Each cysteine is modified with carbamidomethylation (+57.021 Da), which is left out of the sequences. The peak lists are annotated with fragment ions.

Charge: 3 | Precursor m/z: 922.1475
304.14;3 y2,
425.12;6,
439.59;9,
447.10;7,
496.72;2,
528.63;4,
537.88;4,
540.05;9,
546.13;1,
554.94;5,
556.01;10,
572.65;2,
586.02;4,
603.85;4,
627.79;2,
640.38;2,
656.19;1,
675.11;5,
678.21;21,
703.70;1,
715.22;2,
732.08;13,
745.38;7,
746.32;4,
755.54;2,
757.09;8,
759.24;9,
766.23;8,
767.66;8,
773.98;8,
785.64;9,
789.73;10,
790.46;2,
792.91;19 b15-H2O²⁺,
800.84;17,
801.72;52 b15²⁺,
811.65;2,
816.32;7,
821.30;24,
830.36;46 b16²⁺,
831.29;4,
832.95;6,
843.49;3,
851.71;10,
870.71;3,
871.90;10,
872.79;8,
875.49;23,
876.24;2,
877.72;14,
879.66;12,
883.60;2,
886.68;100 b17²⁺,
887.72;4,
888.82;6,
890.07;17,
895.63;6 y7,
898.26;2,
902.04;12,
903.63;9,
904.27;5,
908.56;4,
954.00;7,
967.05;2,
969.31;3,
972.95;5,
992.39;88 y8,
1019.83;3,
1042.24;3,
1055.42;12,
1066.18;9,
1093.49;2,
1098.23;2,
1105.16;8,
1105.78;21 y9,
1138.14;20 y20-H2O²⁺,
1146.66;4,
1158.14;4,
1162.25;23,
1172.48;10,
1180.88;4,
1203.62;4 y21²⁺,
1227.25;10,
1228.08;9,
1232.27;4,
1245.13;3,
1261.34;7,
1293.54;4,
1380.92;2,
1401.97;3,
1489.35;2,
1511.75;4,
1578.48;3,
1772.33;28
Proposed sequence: AEASIAYGNLLEKELGLPVDYVDER, 99%
PTMs: none | Monoisotopic mass: 2763.3967 Da | Precursor mass error: +8.7 ppm | Cleavages seen: 6 of 24 | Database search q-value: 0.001

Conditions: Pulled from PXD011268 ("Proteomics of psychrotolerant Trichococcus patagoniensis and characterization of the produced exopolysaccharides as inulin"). Derived from Trichococcus patagoniensis. Proteolysis was carried out with trypsin. Measured on LTQ Orbitrap (CID). Fragments were measured at unit resolution, so match them within 0.5 m/z.